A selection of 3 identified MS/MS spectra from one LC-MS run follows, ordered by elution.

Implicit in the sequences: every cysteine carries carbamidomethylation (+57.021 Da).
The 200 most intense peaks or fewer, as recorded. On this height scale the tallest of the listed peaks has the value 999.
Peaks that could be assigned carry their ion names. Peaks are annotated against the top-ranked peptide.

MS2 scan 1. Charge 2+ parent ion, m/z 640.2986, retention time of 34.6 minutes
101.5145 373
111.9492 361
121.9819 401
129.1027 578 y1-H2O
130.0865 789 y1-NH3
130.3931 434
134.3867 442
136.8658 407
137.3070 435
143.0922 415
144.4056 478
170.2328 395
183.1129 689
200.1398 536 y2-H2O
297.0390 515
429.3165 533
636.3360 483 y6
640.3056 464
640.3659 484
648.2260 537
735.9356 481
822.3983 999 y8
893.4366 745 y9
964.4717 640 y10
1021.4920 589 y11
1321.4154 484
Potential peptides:
1) GGSGGAAGEGFDVAK: 0.90
Molecular formula: C53H82N16O21
Monoisotopic mass: 1278.5840 Da
Precursor neutral mass: 1278.583 Da
Residues the ladder does not order: G1-G4, G8-E9, G10-K15

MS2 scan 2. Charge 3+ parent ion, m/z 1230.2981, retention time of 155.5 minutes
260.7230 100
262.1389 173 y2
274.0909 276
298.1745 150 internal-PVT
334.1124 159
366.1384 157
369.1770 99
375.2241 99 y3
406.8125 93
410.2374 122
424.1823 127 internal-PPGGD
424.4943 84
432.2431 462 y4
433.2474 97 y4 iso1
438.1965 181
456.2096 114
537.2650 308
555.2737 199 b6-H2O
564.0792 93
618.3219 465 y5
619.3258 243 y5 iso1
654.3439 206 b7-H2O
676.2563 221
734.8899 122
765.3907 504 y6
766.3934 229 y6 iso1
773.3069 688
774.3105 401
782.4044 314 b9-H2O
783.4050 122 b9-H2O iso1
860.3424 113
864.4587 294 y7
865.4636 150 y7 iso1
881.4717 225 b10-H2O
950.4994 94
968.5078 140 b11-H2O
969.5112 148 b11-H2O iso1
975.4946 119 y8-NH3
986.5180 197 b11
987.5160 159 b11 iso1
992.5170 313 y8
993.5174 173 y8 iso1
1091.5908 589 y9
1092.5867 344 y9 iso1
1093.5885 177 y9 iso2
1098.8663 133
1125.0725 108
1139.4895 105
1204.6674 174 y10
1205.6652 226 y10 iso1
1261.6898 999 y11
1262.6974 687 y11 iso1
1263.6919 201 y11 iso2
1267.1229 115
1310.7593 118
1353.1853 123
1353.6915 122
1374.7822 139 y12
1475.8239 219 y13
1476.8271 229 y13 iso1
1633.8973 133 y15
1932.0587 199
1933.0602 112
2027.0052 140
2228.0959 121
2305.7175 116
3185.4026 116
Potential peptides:
1) EGSVSIVGAVSPPGGDFSDPVTSATLGIVQVFWGLDK: 0.90
Molecular formula: C167H258N40O54
Monoisotopic mass: 3687.8672 Da
Precursor neutral mass: 3687.872 Da
Residues the ladder does not order: E1-S11, P12-T22, S23-A24, D36-K37

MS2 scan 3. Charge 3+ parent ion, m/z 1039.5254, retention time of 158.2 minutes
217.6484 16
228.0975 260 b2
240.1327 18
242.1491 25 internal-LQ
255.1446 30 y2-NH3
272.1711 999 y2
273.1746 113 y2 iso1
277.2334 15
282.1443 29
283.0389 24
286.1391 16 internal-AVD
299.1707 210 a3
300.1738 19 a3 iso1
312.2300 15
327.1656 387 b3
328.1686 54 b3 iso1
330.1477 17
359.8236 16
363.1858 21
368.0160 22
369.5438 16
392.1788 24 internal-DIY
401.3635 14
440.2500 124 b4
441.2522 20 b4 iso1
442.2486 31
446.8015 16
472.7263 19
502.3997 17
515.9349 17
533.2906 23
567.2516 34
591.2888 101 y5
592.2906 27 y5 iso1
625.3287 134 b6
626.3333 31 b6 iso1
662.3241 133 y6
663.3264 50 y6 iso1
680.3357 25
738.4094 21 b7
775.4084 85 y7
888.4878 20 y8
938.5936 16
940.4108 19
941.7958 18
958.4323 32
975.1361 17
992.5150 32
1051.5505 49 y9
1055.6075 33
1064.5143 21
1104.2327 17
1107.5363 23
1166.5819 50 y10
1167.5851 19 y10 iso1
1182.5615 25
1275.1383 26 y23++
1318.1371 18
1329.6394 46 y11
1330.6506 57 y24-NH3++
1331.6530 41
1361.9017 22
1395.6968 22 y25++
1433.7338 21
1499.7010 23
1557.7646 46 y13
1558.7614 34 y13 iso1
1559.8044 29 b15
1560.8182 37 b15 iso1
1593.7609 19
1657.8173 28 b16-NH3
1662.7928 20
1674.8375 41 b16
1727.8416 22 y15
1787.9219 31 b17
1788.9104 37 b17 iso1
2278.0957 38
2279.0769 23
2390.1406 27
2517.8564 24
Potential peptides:
1) (+42.01)-ANVLQGIQEIGSHAVDIYDYLLAGFDPR: 0.99
Molecular formula: C141H214N36O44
Monoisotopic mass: 3115.5615 Da
Precursor neutral mass: 3115.554 Da
Residues the ladder does not order: A1-N2, Q8-H13, A14-V15, G24-D26, P27-R28

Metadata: The sample under study is from Sparus aurata. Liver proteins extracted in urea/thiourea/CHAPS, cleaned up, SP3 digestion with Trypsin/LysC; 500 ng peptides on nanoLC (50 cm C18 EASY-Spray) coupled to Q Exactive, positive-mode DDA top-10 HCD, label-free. Conditions of this sample: material: liver; trial: hypoxia; time: 48 h. The proteins had been digested by trypsin. These spectra were measured on Q Exactive.